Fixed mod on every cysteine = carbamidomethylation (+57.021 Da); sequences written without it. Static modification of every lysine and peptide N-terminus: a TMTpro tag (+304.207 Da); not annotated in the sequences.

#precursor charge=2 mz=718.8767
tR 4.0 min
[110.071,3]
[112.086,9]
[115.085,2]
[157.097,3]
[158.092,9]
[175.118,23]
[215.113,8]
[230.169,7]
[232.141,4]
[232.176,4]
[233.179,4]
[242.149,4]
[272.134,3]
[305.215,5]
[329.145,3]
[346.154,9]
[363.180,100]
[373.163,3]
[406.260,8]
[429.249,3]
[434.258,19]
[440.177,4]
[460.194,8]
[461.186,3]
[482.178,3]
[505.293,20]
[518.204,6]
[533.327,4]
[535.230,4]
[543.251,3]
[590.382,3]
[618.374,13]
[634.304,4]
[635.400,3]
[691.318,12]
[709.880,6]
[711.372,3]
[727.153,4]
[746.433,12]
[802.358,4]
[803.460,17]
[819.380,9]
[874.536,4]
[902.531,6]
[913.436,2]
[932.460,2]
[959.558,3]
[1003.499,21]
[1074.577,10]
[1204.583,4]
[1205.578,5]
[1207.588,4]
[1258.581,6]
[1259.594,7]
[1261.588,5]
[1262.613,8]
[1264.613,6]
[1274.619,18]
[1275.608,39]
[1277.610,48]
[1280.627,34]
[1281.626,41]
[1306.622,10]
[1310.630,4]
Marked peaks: 175.118 y1 +R; 232.141 y2 +G; 363.180 y3 +M; 535.230 y5 +GD; 634.304 y6 +V; 691.318 y7 +G; 819.380 y8 +Q; 932.460 y9 +L; 1003.499 y10 +A; 434.258 b1 +E; 505.293 b2 +A; 618.374 b3 +L; 746.433 b4 +Q; 803.460 b5 +G; 902.531 b6 +V; 959.558 b7 +G; 1074.577 b8 +D; 158.092 y1-NH3; 215.113 y2-NH3; 346.154 y3-NH3; 460.194 y4-H2O; 461.186 y4-NH3; 518.204 y5-NH3; 802.358 y8-NH3; 406.260 a1; 590.382 a3; 874.536 a6; 709.880 precursor-H2O(2+); 157.097 int GV; 242.149 int LQ; 329.145 int GVGD; 112.086 Imm-R-NH3; 305.215 intact tag
Best candidate: EALQGVGDMGR
Match confidence: 99%
Mods: only the fixed ones
Elemental formula: C53[13C]7H102N16[15N]2O20S
Explained intensity: 56%
Cleavages seen: 10 of 10
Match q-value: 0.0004
Protein match: Serum amyloid A-4 protein (SAA4, P35542)
Protein positions: 27-37
Protein's organism: Homo sapiens
Order not shown by the fragments: none

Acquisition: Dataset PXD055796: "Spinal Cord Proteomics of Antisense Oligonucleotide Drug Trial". Sample source (organism): Homo sapiens. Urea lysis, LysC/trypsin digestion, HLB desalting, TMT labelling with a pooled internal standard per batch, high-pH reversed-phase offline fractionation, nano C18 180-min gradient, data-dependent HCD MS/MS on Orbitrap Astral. Sample conditions: run type: fraction series; material: spinal cord tissue; extract: high-pH reversed-phase peptide fraction; fraction: 57. Digestion was done with trypsin. Spectra were recorded on Orbitrap Astral using HCD fragmentation.